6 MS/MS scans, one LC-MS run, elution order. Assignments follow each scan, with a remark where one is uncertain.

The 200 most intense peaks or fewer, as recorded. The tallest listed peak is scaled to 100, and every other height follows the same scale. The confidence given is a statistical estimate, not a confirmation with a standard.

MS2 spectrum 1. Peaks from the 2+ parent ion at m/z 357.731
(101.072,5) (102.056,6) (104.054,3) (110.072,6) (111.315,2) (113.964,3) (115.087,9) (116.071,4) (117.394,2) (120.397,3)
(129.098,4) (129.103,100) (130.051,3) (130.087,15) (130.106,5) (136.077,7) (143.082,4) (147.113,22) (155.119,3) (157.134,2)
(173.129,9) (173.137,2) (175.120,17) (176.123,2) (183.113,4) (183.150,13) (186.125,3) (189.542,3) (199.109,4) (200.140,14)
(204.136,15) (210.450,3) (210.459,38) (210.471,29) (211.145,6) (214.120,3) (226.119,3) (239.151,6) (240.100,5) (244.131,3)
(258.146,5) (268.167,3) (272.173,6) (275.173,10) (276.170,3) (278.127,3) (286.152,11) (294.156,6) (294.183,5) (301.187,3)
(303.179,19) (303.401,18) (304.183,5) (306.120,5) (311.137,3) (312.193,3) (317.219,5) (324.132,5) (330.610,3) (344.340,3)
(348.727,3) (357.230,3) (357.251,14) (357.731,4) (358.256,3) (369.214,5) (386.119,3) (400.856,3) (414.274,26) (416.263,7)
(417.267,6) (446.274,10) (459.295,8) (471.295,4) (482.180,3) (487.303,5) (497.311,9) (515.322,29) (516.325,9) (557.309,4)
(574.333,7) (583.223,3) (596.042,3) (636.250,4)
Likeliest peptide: AKTPLGK - 80%
Precursor neutral mass: 713.447 Da
Annotated peaks:
129.103 y1-H2O
130.087 y1-NH3
130.106 y1-H2O iso1
147.113 y1
183.113 b2-NH3
186.125 y2-H2O
200.140 b2
204.136 y2
268.167 int PLG
294.183 int TPL-H2O
301.187 b3
312.193 int TPL
317.219 y3
348.727 parent-H2O^2
357.731 parent^2
369.214 int TPLG
414.274 y4
497.311 y5-H2O
515.322 y5
516.325 y5 iso1

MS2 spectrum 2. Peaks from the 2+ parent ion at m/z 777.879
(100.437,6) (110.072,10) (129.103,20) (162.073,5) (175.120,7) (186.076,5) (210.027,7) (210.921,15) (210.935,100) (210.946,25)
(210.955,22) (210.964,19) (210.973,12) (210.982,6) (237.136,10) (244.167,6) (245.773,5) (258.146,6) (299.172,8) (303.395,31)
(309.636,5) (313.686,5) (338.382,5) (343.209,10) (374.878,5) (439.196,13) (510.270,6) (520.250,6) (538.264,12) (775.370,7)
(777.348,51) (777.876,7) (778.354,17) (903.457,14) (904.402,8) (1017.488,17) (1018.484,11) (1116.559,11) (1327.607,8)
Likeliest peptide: TAEHVIENQEEQK - 90%
Modifications: none | Theoretical neutral mass: 1553.7322 Da | Matched intensity: 23% | Bonds covered: 3 of 12 | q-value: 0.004 | Precursor neutral mass: 1553.743 Da
Annotated peaks:
110.072 imm. H
129.103 y1-H2O
258.146 y2-NH3
439.196 b4
510.270 a5
520.250 b5-H2O
538.264 b5
777.876 parent^2
904.402 y7
1017.488 y8
1018.484 y8 iso1
1116.559 y9

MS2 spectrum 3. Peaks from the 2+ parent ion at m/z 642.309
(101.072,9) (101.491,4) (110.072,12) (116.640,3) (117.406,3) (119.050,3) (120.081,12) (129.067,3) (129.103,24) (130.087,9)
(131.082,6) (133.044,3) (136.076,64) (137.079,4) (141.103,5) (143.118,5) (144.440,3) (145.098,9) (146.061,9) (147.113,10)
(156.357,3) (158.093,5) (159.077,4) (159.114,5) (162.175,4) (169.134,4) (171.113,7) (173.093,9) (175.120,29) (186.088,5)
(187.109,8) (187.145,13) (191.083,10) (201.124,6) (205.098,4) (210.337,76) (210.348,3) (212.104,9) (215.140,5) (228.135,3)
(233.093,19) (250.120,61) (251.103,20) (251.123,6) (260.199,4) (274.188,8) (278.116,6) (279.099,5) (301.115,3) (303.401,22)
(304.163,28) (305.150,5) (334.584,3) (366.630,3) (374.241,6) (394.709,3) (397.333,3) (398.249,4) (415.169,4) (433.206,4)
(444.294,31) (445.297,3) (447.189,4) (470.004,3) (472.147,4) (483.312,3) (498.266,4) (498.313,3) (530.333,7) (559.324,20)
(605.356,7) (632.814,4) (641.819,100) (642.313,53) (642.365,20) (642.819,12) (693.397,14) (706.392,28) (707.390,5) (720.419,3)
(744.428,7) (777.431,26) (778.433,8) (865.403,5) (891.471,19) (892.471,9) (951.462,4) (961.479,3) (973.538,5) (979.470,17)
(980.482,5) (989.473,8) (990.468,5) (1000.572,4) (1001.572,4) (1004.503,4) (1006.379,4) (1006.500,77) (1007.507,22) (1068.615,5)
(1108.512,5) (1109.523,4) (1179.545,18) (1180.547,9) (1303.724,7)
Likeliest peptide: no confident match
Precursor neutral mass: 1282.603 Da

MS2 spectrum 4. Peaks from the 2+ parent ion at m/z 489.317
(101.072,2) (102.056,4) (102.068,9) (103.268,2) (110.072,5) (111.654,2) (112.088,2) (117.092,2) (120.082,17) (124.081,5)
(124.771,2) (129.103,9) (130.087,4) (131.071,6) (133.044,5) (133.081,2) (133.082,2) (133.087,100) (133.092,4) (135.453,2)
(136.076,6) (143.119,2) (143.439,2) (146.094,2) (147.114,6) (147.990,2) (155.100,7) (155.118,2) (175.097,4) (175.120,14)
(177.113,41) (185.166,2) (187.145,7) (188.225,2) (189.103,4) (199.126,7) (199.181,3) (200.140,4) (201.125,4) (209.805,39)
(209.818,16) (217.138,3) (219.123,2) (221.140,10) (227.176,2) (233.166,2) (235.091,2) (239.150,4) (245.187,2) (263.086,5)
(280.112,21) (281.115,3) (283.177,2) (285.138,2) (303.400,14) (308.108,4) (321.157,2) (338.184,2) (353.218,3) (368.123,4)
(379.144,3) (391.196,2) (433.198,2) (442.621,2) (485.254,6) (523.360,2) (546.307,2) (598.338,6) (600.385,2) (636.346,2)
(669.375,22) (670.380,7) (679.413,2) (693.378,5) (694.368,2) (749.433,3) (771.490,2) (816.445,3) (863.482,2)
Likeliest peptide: unidentified
Precursor neutral mass: 976.619 Da

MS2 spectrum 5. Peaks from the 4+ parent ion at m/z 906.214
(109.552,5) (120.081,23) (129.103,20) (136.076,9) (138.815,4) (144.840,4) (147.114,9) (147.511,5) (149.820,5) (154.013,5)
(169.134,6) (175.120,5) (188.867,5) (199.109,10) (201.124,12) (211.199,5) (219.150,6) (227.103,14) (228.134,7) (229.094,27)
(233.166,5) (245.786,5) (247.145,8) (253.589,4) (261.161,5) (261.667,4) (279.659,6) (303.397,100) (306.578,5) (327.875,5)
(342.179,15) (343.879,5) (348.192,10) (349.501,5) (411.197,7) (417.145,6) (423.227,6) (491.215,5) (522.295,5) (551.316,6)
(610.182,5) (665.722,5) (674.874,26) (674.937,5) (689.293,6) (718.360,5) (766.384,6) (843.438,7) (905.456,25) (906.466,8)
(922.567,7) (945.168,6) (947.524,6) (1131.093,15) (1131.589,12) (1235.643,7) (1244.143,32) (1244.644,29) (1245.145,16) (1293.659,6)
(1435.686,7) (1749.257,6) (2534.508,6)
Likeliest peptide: NNLSMESIFVPEPVVSMAIKPNNTKDRDNFSK - 90%
Modifications: none | Theoretical neutral mass: 3620.7967 Da | Matched intensity: 40% | Bonds covered: 9 of 31 | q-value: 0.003 | Precursor neutral mass: 3620.827 Da
Annotated peaks:
120.081 imm. F
129.103 y1-H2O
147.114 y1
229.094 b2
342.179 b3
348.192 int SIF
411.197 b4-H2O
423.227 int VPEP
522.295 int PEPVV
689.293 b6
718.360 y12^2
766.384 y6
1131.093 y20^2
1131.589 y20^2 iso1
1235.643 y22-NH3^2
1244.143 y22^2
1244.644 y22^2 iso1
1245.145 y22^2 iso2
1293.659 y23^2
1435.686 y12

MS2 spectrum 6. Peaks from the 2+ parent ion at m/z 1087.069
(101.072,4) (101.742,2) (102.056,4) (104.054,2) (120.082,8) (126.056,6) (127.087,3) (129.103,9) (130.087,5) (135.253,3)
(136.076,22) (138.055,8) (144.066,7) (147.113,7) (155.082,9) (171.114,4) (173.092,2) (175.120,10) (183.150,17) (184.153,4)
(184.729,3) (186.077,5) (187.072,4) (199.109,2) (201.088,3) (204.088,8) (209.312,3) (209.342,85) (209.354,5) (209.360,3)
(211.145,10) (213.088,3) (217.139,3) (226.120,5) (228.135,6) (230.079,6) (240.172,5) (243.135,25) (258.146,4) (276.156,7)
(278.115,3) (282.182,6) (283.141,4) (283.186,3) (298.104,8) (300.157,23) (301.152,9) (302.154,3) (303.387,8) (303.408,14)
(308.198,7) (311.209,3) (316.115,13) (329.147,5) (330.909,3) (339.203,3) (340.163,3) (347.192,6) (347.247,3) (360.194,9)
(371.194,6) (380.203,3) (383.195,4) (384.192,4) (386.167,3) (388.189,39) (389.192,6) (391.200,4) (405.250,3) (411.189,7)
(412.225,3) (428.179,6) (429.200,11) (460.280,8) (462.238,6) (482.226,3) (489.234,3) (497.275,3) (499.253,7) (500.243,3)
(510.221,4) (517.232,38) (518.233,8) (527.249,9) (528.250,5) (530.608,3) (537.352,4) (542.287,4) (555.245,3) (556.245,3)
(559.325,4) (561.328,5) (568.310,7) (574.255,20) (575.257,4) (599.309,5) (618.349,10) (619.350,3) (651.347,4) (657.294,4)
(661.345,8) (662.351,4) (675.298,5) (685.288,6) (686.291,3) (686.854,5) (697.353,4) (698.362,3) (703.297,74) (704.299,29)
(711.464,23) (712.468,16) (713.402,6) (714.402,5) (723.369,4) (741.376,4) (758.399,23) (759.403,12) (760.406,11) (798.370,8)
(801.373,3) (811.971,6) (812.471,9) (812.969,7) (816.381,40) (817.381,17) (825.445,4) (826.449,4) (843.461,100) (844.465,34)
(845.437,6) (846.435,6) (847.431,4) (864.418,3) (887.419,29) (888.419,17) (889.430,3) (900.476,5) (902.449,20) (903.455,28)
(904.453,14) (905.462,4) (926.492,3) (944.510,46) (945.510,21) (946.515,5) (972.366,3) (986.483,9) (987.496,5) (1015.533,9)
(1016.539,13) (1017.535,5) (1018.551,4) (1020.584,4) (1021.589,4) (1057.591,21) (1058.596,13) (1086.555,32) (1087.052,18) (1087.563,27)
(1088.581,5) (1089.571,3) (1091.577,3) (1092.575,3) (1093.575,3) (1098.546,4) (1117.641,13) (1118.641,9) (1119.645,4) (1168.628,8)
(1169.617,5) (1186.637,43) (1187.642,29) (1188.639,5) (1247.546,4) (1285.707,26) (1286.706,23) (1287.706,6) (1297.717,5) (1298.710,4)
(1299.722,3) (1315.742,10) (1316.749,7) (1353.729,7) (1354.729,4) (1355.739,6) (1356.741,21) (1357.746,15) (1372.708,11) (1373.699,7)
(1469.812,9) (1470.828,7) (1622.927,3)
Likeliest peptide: no confident match
Precursor neutral mass: 2172.123 Da

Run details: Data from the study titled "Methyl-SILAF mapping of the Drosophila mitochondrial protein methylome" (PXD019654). The sample was obtained from Drosophila melanogaster. Proteins were cut into peptides with trypsin. Fragmentation: HCD.